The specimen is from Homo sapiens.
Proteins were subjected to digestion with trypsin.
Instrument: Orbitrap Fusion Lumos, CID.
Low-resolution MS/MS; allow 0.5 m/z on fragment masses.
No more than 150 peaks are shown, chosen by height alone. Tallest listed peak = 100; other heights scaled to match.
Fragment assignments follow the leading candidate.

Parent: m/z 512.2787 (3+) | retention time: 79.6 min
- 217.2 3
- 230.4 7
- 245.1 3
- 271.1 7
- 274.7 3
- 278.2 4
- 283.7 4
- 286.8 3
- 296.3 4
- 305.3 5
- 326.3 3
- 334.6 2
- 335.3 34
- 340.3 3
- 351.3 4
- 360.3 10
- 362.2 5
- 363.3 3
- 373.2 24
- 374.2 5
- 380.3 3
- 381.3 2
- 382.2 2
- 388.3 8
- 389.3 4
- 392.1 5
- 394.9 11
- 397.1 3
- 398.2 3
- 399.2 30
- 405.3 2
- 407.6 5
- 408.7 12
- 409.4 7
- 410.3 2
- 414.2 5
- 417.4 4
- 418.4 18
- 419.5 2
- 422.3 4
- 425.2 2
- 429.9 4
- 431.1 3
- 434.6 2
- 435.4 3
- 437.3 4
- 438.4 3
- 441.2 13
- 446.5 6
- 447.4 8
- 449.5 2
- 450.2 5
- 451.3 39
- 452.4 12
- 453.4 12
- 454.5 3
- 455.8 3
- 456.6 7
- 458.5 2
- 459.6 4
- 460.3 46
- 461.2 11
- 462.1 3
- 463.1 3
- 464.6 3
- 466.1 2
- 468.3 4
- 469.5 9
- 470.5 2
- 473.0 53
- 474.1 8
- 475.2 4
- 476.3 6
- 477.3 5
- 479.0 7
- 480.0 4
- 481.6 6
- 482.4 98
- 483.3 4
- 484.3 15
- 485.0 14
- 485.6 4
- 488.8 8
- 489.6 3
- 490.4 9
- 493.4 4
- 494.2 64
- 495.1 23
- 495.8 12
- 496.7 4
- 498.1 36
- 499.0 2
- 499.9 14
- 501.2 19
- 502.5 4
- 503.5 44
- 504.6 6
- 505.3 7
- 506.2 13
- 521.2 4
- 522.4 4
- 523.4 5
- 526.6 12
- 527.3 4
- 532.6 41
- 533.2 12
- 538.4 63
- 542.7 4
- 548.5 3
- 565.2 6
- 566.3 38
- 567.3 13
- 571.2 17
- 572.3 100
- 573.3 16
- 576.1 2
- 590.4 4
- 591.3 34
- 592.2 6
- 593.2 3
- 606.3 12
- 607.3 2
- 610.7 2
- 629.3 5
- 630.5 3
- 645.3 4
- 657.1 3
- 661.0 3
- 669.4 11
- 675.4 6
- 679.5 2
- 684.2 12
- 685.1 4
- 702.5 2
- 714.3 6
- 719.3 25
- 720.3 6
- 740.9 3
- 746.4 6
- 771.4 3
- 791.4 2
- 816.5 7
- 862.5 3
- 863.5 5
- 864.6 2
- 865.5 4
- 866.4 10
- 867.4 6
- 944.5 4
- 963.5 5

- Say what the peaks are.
  360.3 is y(6)++, 362.2 is b(1)+, 408.7 is b(5)++, 441.2 is b(2)-H2O+, 460.3 is y(4)+, 461.2 is y(4)+ 13C, 473.0 is b(6)++, 482.4 is y(8)++, 538.4 is b(7)++, 572.3 is b(3)+, 573.3 is b(3)+ 13C, 591.3 is y(5)+, 592.2 is y(5)+ 13C, 669.4 is b(4)+, 719.3 is y(6)+, 720.3 is y(6)+ 13C, 816.5 is b(5)+, 866.4 is y(7)+, 867.4 is y(7)+ 13C, 944.5 is b(6)+, 963.5 is y(8)+

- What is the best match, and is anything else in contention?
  {"[TMTpro]-GPLPFQMPGMR": "99%"}

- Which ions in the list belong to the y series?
  y4, y5, y6, y7 and y8.

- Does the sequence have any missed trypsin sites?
  No missed sites.